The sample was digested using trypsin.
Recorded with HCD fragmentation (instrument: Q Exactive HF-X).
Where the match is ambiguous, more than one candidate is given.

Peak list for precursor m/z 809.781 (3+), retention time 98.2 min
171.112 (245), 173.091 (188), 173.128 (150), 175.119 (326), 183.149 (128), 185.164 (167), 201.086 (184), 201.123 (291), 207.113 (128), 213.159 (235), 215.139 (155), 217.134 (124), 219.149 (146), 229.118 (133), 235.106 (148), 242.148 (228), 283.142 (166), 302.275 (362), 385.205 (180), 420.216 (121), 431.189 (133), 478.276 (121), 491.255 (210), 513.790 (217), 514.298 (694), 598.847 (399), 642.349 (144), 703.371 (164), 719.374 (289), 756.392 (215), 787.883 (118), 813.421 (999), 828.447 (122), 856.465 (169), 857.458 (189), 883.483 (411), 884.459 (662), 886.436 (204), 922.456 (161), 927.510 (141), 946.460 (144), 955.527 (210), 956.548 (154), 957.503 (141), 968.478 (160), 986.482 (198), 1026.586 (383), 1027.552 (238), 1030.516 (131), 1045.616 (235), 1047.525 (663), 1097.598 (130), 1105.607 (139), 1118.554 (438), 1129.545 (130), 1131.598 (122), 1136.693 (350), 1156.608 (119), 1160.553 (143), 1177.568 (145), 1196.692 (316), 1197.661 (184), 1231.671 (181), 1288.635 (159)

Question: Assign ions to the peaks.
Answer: internal-VA 171.112 | a2 173.128 | y1 175.119 | internal-LV-CO 185.164 | b2 201.123 | internal-AY-CO 207.113 | internal-LV 213.159 | internal-DL 229.118 | internal-AY 235.106 | internal-ALG 242.148 | b9++ 478.276 | b10++ 513.790 | y4 514.298 | b12++ 598.847 | y5 642.349 | y6 756.392 | y7 813.421 | b8 856.465 | y8 884.459 | y18-NH3++ 927.510 | b19++ 957.503 | b10 1026.586 | y9-NH3 1030.516 | y9 1047.525 | y21-NH3++ 1105.607 | y10 1118.554 | b12 1196.692

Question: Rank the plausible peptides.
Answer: VTDLKDALVALGLAYAGNQPELR, 99%

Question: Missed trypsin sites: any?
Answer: 1, after K5.

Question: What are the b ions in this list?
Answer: b2, b8, b9, b10, b12 and b19.

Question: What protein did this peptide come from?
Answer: SAP domain-containing protein (Esi_0029_0059, D7FVB0), residues 135 to 157.